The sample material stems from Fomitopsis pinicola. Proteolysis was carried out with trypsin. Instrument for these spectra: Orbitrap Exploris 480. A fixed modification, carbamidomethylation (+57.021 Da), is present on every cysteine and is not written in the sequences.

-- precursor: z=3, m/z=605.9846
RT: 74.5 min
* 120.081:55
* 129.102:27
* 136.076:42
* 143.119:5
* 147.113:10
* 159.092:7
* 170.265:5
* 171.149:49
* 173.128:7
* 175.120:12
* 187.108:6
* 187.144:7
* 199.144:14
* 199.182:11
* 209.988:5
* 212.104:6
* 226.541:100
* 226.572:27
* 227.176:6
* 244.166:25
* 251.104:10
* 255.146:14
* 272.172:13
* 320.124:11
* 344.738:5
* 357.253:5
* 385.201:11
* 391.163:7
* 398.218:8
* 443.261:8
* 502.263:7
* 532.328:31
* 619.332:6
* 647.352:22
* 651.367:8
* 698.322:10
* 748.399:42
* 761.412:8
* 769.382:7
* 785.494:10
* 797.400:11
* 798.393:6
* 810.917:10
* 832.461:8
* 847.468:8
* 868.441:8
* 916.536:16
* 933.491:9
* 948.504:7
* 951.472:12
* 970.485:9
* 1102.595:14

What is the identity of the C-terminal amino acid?
R = arginine.

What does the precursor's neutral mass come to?
1814.932 Da, where the mass equals 3 times (m/z − 1.00728).

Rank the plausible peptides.
FLHDQGVATVTDFLPR
Match confidence: very strong
Alternative assignments: none close

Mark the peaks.
120.081 immonium F; 175.120 y1; 255.146 y2-NH3; 272.172 y2; 398.218 b3; 532.328 y4; 647.352 y5; 698.322 b6; 748.399 y6; 769.382 y14-H2O^2; 797.400 b7; 847.468 y7; 868.441 b8; 948.504 y8; 951.472 b9-H2O

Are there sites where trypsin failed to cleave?
No site was missed.

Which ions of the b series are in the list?
b3, b6, b7 and b8.

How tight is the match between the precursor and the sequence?
A theoretical m/z of 605.9845 puts the error at +0.2 ppm.

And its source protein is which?
Glycoside hydrolase family 15 protein (DAEQUDRAFT_726619, A0A165QEI2, Daedalea quercina), residues 90 to 105 (other genes whose proteins hold it: 1).